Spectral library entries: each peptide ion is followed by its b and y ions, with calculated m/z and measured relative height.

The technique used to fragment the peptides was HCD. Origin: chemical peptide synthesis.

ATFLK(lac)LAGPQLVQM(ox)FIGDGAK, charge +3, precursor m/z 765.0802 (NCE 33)
<peaks>
- 147.113 | 26 y1
- 173.092 | 12 b2
- 218.150 | 9 y2
- 275.171 | 54 y3
- 320.160 | 32 b3
- 390.198 | 16 y4
- 433.245 | 30 b4
- 447.220 | 100 y5
- 560.304 | 54 y6
- 633.361 | 52 b5
- 707.372 | 68 y7
- 710.369 | 29 y13++
- 738.879 | 8 y14++
- 746.445 | 22 b6
- 817.482 | 28 b7
- 854.408 | 52 y8
- 874.503 | 29 b8
- 982.466 | 92 y9
- 1081.535 | 65 y10
- 1099.615 | 31 b10
- 1194.619 | 30 y11
- 1212.699 | 9 b11
- 1322.677 | 9 y12
- 1419.730 | 7 y13
- 1476.752 | 9 y14
</peaks>

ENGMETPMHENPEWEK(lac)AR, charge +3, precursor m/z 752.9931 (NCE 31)
<peaks>
- 175.119 | 73 y1
- 244.093 | 29 b2
- 246.156 | 29 y2
- 301.114 | 31 b3
- 446.272 | 24 y3
- 494.248 | 29 y7++
- 575.315 | 40 y4
- 684.321 | 44 y10++
- 761.394 | 92 y5
- 798.367 | 72 y12++
- 848.891 | 60 y13++
- 890.437 | 17 y6
- 913.412 | 22 y14++
- 978.933 | 15 y15++
- 987.489 | 100 y7
- 1007.443 | 2 y16++
- 1101.532 | 15 y8
- 1230.575 | 18 y9
- 1367.634 | 6 y10
- 1595.727 | 10 y12
</peaks>

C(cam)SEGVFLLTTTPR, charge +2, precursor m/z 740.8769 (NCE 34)
<peaks>
- 175.119 | 26 y1
- 248.070 | 22 b2
- 272.172 | 12 y2
- 373.219 | 5 y3
- 377.113 | 13 b3
- 434.134 | 20 b4
- 474.267 | 9 y4
- 533.202 | 5 b5
- 575.315 | 34 y5
- 688.399 | 37 y6
- 801.483 | 32 y7
- 948.551 | 100 y8
- 1047.620 | 10 y9
- 1104.641 | 43 y10
- 1233.684 | 30 y11
- 1320.716 | 9 y12
</peaks>

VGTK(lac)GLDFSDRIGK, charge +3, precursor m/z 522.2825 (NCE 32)
<peaks>
- 147.113 | 44 y1
- 204.134 | 6 y2
- 229.634 | 1 b4++
- 237.163 | 1 y4++
- 258.145 | 100 b3
- 317.218 | 1 y3
- 338.193 | 6 y6++
- 411.727 | 17 y7++
- 458.261 | 1 b4
- 473.319 | 5 y4
- 489.251 | 2 b9++
- 515.282 | 3 b5
- 525.783 | 8 y9++
- 554.293 | 24 y10++
- 588.346 | 14 y5
- 624.815 | 3 b11++
- 654.351 | 19 y11++
- 675.378 | 12 y6
- 704.875 | 9 y12++
- 733.386 | 24 y13++
- 822.447 | 8 y7
- 890.462 | 1 b8
- 937.474 | 11 y8
- 1050.558 | 3 y9
- 1092.521 | 1 b10
- 1107.579 | 12 y10
</peaks>

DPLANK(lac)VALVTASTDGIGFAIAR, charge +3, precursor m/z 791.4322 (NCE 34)
<peaks>
- 175.119 | 38 y1
- 213.087 | 6 b2
- 246.156 | 14 y2
- 326.171 | 17 b3
- 356.187 | 4 b6++
- 359.240 | 11 y3
- 397.208 | 15 b4
- 405.721 | 9 b7++
- 430.277 | 16 y4
- 441.240 | 19 b8++
- 497.782 | 11 b9++
- 511.251 | 6 b5
- 577.346 | 20 y5
- 597.840 | 8 b11++
- 634.367 | 100 y6
- 711.367 | 30 b6
- 747.451 | 13 y7
- 804.473 | 76 y8
- 810.436 | 32 b7
- 881.473 | 59 b8
- 919.500 | 50 y9
- 994.557 | 44 b9
- 1020.547 | 32 y10
- 1093.625 | 9 b10
- 1107.579 | 47 y11
- 1178.616 | 22 y12
- 1279.664 | 24 y13
</peaks>

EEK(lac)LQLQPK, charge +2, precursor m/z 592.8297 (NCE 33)
<peaks>
- 147.113 | 17 y1
- 243.158 | 2 y4++
- 244.166 | 100 y2
- 259.092 | 5 b2
- 372.224 | 13 y3
- 459.209 | 19 b3
- 463.787 | 7 y7++
- 485.308 | 26 y4
- 572.293 | 1 b4
- 613.367 | 53 y5
- 700.351 | 2 b5
- 726.451 | 63 y6
- 926.567 | 23 y7
</peaks>

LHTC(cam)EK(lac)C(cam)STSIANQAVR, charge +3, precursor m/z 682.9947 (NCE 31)
<peaks>
- 175.119 | 35 y1
- 237.145 | 1 y4++
- 251.150 | 21 b2
- 274.187 | 11 y2
- 294.167 | 2 y5++
- 329.685 | 2 y6++
- 345.224 | 14 y3
- 352.198 | 4 b3
- 386.227 | 2 y7++
- 473.283 | 7 y4
- 512.229 | 2 b4
- 587.326 | 42 y5
- 595.252 | 3 b9++
- 638.768 | 1 b10++
- 658.363 | 100 y6
- 695.310 | 1 b11++
- 703.856 | 1 y12++
- 771.447 | 31 y7
- 858.479 | 54 y8
- 887.398 | 1 b15++
- 959.527 | 15 y9
- 967.446 | 3 y16++
- 1046.559 | 15 y10
- 1189.498 | 1 b9
- 1206.590 | 1 y11
</peaks>